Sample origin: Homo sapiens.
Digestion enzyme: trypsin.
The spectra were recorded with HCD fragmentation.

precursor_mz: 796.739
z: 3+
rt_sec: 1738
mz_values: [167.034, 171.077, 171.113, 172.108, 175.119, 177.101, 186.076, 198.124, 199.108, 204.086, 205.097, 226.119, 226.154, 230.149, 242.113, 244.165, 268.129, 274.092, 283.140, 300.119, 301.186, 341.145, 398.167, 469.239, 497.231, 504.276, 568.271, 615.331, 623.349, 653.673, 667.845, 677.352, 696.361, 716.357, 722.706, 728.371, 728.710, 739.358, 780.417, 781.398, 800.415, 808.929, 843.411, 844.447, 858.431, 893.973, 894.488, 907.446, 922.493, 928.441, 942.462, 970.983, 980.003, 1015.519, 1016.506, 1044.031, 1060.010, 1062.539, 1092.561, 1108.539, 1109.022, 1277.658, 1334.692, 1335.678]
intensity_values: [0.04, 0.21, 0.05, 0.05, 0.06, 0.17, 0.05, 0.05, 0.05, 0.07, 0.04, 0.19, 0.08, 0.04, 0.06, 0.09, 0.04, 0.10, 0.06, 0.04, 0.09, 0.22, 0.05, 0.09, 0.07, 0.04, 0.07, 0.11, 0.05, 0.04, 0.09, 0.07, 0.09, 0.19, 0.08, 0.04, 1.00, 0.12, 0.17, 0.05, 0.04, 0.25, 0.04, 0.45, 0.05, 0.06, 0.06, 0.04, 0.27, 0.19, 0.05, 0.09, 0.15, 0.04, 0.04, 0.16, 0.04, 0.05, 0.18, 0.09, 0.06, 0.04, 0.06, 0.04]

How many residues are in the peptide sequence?
27 residues long.

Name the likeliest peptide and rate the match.
1) GFPGADGVAGPKGPAGERGSPGPAGPK | 0.99

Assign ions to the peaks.
177.101  a2
205.097  b2
226.119  PGA internal
226.154  y2-H2O
242.113  GSP internal
244.165  y2
283.140  GPAG internal
301.186  y3
341.145  PGAD internal
398.167  PGADG internal
497.231  PGADGV internal
623.349  y7
667.845  y15^2
696.361  y24^3
728.710  y25^3
780.417  y17^2
800.415  y18-NH3^2
808.929  y18^2
844.447  y19^2
893.973  y20^2
922.493  y21^2
980.003  y22^2
1015.519  y23^2
1044.031  y24^2
1092.561  y25^2
1277.658  y14
1334.692  y15